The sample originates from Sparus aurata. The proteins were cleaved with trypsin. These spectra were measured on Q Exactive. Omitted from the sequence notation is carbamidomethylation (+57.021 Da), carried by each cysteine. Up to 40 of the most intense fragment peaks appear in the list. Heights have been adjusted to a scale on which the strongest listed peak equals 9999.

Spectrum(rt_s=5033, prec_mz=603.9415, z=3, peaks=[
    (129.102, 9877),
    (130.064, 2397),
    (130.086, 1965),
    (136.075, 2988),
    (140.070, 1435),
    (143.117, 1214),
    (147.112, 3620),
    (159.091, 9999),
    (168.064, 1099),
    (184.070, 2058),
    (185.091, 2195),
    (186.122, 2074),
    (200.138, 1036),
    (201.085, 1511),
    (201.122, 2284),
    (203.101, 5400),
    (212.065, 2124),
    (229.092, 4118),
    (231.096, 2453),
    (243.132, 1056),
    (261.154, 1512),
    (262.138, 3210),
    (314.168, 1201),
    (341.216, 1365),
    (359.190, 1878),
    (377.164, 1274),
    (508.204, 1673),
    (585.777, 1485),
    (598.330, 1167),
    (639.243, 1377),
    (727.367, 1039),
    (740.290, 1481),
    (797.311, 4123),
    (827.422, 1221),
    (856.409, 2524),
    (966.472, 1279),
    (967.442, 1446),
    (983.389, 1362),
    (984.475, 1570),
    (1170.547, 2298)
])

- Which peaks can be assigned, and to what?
  - 147.112: y1
- 262.138: y2
- 377.164: y3
- 508.204: y4
- 639.243: y5
- 740.290: y6
- 797.311: y7
- 983.389: y8
- 231.096: b2
- 827.422: b8
- 129.102: y1-H2O
- 130.086: y1-NH3
- 203.101: a2
- 185.091: internal-PS
- 186.122: internal-GK
- 201.122: internal-SI
- 159.091: Imm-W

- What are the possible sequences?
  {"TEGKPSINWGTMMDDK": "99%"}
Likely co-fragmented peptide: NNIEAVWQEESHLNK, 3+, precursor 604.30. Ions: b2 229.092, y2 261.154, y5 598.330, y6 727.367, y7 856.409, y9 1170.547